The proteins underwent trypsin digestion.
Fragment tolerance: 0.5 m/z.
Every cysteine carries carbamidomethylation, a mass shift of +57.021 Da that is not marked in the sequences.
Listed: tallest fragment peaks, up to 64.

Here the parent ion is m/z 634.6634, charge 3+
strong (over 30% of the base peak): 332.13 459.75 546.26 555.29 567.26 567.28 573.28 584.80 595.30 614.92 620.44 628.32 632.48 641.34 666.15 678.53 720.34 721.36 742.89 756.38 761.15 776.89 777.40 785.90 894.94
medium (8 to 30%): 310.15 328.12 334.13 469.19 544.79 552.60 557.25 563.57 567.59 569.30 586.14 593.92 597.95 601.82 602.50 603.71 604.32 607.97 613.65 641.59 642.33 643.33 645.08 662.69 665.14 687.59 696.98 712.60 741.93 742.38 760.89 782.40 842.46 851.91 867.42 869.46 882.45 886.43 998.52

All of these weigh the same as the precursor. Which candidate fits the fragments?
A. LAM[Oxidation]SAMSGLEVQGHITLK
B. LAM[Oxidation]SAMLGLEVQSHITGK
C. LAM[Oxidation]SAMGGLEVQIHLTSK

B fits best. Series b and y, matched ions: 7 for A, 11 for B and 7 for C.

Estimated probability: 98%
Identified fragments: b3 (332.13) | y5 (555.29) | b11(2+) (567.26) | y11(2+) (584.80) | y12(2+) (641.34) | y14(2+) (742.38) | y15(2+) (785.90) | y8 (869.46) | y17(2+) (894.94) | y9 (998.52)